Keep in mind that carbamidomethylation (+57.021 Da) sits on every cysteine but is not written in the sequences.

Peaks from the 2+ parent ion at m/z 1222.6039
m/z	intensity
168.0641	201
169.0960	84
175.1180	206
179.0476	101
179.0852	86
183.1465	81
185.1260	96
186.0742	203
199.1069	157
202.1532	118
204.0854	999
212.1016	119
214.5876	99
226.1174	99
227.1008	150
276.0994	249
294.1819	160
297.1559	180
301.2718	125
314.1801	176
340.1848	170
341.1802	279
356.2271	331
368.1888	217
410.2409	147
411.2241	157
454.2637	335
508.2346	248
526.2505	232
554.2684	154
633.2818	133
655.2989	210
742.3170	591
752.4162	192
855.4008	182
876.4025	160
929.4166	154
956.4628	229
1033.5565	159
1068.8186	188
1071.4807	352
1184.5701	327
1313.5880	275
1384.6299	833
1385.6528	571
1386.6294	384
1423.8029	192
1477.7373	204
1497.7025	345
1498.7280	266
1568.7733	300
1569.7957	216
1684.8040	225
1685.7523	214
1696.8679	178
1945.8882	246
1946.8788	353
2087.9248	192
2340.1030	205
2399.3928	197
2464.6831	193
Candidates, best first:
#1 LAKTAFDEAIAELDTLSEESYK	high
Mods: none
Calculated monoisotopic mass: 2443.2006 Da
Protein: 14-3-3 protein zeta/delta (YWHAZ, P63104)
Protein positions: 191-212
Organism: Homo sapiens
Specificity: one end was not made by the enzyme
Fragment matches:
b2 185.1260
y4-H2O 508.2346
y4 526.2505
y5 655.2989
y6 742.3170
y7 855.4008
y8 956.4628
y9 1071.4807
y10 1184.5701
y11 1313.5880
y12 1384.6299
y13 1497.7025
y14 1568.7733

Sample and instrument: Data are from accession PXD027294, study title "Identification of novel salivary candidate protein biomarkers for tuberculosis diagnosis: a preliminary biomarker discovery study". Sample from Homo sapiens. Recorded for this sample: material: saliva. The proteins underwent trypsin digestion. Spectra were recorded on Q Exactive using HCD fragmentation.